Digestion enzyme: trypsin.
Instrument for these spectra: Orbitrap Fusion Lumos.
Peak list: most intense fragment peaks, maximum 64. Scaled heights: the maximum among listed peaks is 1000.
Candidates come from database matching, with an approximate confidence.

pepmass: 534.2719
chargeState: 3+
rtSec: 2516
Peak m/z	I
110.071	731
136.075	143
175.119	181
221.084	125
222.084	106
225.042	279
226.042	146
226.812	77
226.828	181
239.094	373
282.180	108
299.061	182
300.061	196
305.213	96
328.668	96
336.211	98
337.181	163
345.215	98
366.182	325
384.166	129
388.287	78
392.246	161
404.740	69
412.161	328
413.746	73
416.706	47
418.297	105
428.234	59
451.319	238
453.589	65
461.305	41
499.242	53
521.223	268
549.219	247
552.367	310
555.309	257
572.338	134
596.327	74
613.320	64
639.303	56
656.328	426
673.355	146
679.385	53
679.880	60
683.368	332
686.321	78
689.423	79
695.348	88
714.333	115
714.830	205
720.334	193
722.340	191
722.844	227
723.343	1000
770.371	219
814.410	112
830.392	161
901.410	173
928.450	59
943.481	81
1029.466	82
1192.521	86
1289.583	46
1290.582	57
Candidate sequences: {"[TMTpro]-SYQMNPMNRR": 0.99}
Mass error: +0.3 ppm | Intensity explained: 25% | Precursor neutral mass: 1599.794 Da
Marked peaks: 656.328 is y5-NH3; 683.368 is b3; 555.309 is b2; 770.371 is y6-NH3; 175.119 is y1; 901.410 is y7-NH3; 337.181 is y5^2; 392.246 is b1; 673.355 is y5; 136.075 is imm(Y); 814.410 is b4; 305.213 is cleaved tag; 328.668 is y5-NH3^2; 1029.466 is y8-NH3; 928.450 is b5; 428.234 is y3-NH3; 499.242 is PMNR internal